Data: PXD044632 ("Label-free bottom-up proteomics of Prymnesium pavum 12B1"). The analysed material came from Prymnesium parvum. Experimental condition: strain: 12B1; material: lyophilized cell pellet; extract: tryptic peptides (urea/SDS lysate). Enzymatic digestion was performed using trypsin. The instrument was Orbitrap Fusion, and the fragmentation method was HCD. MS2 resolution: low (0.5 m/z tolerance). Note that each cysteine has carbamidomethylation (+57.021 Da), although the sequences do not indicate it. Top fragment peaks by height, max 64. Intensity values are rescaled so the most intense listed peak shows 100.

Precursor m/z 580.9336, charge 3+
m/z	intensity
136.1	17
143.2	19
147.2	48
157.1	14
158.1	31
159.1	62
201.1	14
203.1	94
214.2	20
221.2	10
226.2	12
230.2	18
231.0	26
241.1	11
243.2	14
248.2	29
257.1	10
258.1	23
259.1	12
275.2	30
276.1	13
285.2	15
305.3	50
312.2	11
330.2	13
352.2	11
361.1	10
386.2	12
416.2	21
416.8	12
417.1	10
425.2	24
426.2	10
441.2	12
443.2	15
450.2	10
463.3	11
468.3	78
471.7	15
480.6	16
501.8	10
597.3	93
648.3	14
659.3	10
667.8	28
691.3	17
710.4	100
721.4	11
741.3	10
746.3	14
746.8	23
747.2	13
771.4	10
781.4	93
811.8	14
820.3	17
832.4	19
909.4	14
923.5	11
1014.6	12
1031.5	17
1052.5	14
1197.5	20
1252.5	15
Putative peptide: TGTFHCQQAIEYGTK [99%]
Modifications: only the fixed ones | Chemical formula: C75H113N21O25S | Matched intensity: 51% | Bonds covered: 13 of 14 | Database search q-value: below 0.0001 | Protein match: Succinate--CoA ligase [ADP-forming] subunit alpha, mitochondrial (AB1Y20_003995, A0AB34J7W1) | Location: 28-42 | Species: Prymnesium parvum | Precursor neutral mass: 1739.779 Da
Assignments: 147.2 y1 +K | 248.2 y2 +T | 305.3 y3 +G | 468.3 y4 +Y | 597.3 y5 +E | 710.4 y6 +I | 781.4 y7 +A | 909.4 y8 +Q | 1197.5 y10 +CQ | 667.8 y11(2+) +H | 741.3 y12(2+) +F | 820.3 y14(2+) +GT | 159.1 b2 +TG | 832.4 b7 | 416.8 b7(2+) | 480.6 b8(2+) +Q | 1031.5 b9 +A | 230.2 y2-18 | 471.7 b8-18(2+) | 136.1 immonium Y